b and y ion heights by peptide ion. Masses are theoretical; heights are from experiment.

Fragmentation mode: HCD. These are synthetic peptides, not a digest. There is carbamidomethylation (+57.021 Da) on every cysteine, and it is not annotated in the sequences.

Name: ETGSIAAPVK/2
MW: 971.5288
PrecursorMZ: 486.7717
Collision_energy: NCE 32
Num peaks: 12
147.113 20 y1
231.098 9 b2
246.181 5 y2
299.700 4 y6(2+)
343.234 86 y3
375.151 2 b4
414.271 41 y4
485.308 100 y5
598.392 32 y6
685.424 12 y7
742.446 42 y8
843.493 4 y9

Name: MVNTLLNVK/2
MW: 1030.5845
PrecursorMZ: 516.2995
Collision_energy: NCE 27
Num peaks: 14
147.113 11 y1
231.116 100 b2
246.181 7 y2
345.159 15 b3
360.224 23 y3
401.245 2 y7(2+)
446.207 5 b4
450.779 1 y8(2+)
473.308 33 y4
559.291 1 b5
586.392 23 y5
687.440 25 y6
801.483 98 y7
900.551 10 y8

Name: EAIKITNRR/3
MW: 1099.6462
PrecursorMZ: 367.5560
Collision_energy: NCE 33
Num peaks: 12
175.119 29 y1
201.087 4 b2
273.659 13 y4(2+)
330.201 47 y5(2+)
394.248 100 y6(2+)
445.263 2 y3
450.791 36 y7(2+)
463.775 1 b8(2+)
486.309 13 y8(2+)
546.311 9 y4
659.395 5 y5
787.490 1 y6

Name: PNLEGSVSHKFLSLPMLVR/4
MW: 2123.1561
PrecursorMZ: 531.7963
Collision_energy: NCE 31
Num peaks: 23
175.119 9 y1
212.103 27 b2
274.187 7 y2
308.186 80 y5(2+)
325.187 9 b3
387.271 33 y3
454.230 8 b4
466.245 2 b13(3+)
503.940 2 b14(3+)
518.312 38 y4
525.272 4 b10(2+)
536.291 2 b15(3+)
598.283 2 b6
598.807 6 b11(2+)
615.365 100 y5
655.349 6 b12(2+)
698.865 10 b13(2+)
728.449 1 y6
755.407 5 b14(2+)
815.481 2 y7
900.495 1 y16(2+)
921.442 2 b9
1075.633 2 y9

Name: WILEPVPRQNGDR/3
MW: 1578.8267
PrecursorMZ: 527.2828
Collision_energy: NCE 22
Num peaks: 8
300.171 14 b2
413.255 2 b3
421.715 1 y7(2+)
519.776 31 y9(2+)
542.297 3 b4
584.297 12 y10(2+)
640.839 100 y11(2+)
697.381 11 y12(2+)

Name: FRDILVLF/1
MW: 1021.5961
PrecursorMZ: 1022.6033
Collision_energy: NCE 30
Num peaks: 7
304.177 23 b2
419.204 53 b3
532.288 14 b4
645.372 29 b5
744.440 41 b6
857.524 54 b7
875.535 100 y7

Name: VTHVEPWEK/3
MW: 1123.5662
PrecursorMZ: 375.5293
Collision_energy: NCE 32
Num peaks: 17
147.113 51 y1
169.595 1 b3(2+)
201.123 14 b2
276.155 40 y2
280.147 14 y4(2+)
283.650 3 b5(2+)
338.182 100 b3
425.216 1 b7(2+)
437.251 12 b4
462.235 35 y3
462.732 28 y7(2+)
513.256 11 y8(2+)
559.287 75 y4
566.293 10 b5
663.346 1 b6
688.330 10 y5
787.398 21 y6

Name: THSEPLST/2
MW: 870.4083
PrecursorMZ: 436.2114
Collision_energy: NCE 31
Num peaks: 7
120.066 76 y1
207.098 49 y2
239.114 96 b2
326.146 35 b3
455.188 100 b4
552.241 25 b5
665.325 34 b6

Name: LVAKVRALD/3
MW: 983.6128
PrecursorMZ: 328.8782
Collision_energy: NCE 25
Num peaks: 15
134.045 13 y1
213.160 10 b2
247.129 1 y2
334.234 2 b6(2+)
351.219 37 y6(2+)
369.753 9 b7(2+)
386.737 100 y7(2+)
412.292 8 b4
426.295 2 b8(2+)
436.272 98 y8(2+)
474.267 13 y4
573.336 64 y5
701.430 30 y6
738.498 3 b7
772.468 20 y7

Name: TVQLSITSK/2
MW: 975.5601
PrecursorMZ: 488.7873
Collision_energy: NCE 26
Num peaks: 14
147.113 1 y1
201.123 37 b2
234.145 5 y2
268.158 1 y5(2+)
329.182 13 b3
335.193 14 y3
388.729 11 y7(2+)
438.263 4 y8(2+)
442.266 2 b4
448.277 4 y4
535.309 23 y5
648.393 34 y6
776.451 100 y7
875.520 2 y8

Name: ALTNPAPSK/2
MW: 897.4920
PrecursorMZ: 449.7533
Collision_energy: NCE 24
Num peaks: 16
147.113 2 y1
185.128 38 b2
234.145 2 y2
250.147 2 y5(2+)
286.176 12 b3
307.169 2 y6(2+)
331.198 23 y3
357.693 17 y7(2+)
400.219 5 b4
402.235 4 y4
414.235 5 y8(2+)
499.287 71 y5
568.309 3 b6
613.330 30 y6
714.378 100 y7
827.462 2 y8